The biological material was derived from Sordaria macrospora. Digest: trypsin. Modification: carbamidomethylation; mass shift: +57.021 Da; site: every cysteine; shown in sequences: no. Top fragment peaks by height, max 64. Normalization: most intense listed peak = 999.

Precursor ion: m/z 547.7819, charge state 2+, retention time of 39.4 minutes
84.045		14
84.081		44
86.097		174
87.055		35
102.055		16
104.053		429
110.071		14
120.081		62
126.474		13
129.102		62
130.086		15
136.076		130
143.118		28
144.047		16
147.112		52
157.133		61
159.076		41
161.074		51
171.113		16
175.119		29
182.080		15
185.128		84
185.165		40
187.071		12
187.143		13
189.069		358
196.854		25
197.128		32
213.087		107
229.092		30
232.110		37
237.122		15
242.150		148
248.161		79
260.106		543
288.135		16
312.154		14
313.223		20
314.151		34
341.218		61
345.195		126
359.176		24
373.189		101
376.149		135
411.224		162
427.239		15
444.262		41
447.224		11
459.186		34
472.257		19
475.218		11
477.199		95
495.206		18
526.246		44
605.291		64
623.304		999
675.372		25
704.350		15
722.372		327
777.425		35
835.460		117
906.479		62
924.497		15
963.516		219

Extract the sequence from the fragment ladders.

With m/z 547.7819 and charge 2+, the precursor has a neutral mass of 1093.549 Da.

y series read C-terminus first; origin at water plus a proton (19.018):
y1 147.112: +128.094 = K
y2 248.161: +101.049 = T
y3 411.224: +163.063 = Y
y4 526.246: +115.022 = D
y5 623.304: +97.058 = P
y6 722.372: +99.068 = V
y7 835.460: +113.088 = L/I
y8 906.479: +71.019 = A
y9 963.516: +57.037 = G
Step from the last y ion to MH+: 131.04 = M

b ions in order from the N-terminus, measured from a proton (1.007):
b2 189.069: +188.062 = possibly G + M, or S + T
b3 260.106: +71.037 = A
b4 373.189: +113.083 = L/I
b5 472.257: +99.068 = V

The sequence assigned to this spectrum is MGALVPDYTK, and its computed mass is 1093.548 Da. The steps do not tell L from I, so the letters chosen there are not shown by the ladders.

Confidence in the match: 0.99
Interpreted peaks: 84.081 (imm(K-NH3)); 86.097 (imm(L/I)); 104.053 (imm(M)); 129.102 (y1-H2O); 130.086 (y1-NH3); 136.076 (imm(Y)); 147.112 (y1); 157.133 (internal-AL-CO); 161.074 (a2); 185.128 (internal-AL); 189.069 (b2); 197.128 (internal-VP); 213.087 (internal-PD); 232.110 (a3); 242.150 (internal-GAL); 248.161 (y2); 260.106 (b3); 312.154 (y5^2); 341.218 (internal-GALV); 345.195 (a4); 373.189 (b4); 376.149 (internal-PDY); 411.224 (y3); 444.262 (a5); 472.257 (b5); 475.218 (internal-VPDY); 477.199 (internal-PDYT); 526.246 (y4); 605.291 (y5-H2O); 623.304 (y5); 704.350 (y6-H2O); 722.372 (y6); 835.460 (y7); 906.479 (y8); 963.516 (y9)